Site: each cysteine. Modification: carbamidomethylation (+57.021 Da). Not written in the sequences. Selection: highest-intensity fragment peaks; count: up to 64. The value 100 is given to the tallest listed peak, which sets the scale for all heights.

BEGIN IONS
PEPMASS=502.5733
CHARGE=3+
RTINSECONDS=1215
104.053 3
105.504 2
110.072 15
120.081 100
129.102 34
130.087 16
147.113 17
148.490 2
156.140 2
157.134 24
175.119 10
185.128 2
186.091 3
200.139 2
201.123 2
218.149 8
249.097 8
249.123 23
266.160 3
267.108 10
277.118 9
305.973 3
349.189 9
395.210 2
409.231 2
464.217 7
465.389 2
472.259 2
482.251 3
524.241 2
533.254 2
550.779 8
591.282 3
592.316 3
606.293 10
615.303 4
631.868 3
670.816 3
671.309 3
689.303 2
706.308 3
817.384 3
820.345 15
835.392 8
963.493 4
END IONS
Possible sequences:
1. FEEHKNEKDMAK (0.99)
Modified residues: none; Mass error: +0.0 ppm; Share of listed intensity explained: 78%; Measured neutral mass: 1504.698 Da; Residues the ladder does not order: F1-E2, N6-E7
Assignments: y1 (147.113) | y2 (218.149) | y3 (349.189) | y4 (464.217) | y5 (592.316) | y7 (835.392) | y8 (963.493) | y8^2 (482.251) | y9^2 (550.779) | y10^2 (615.303) | b2 (277.118) | b5 (671.309) | y1-H2O (129.102) | y1-NH3 (130.087) | y2-H2O (200.139) | y2-NH3 (201.123) | y7-H2O (817.384) | y10-H2O^2 (606.293) | y11-H2O^2 (670.816) | a2 (249.123) | internal EH-H2O (249.097) | internal HK (266.160) | internal EH (267.108) | imm M (104.053) | imm H (110.072) | imm F (120.081)

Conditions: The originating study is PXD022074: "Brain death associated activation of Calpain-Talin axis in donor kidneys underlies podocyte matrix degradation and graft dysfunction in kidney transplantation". The origin of the sample is Homo sapiens. Recorded for this sample: run type: fraction series; material: kidney cortex biopsy, pooled; fraction: gel slice 20. The proteins underwent trypsin digestion. Analysis was carried out on Q Exactive HF.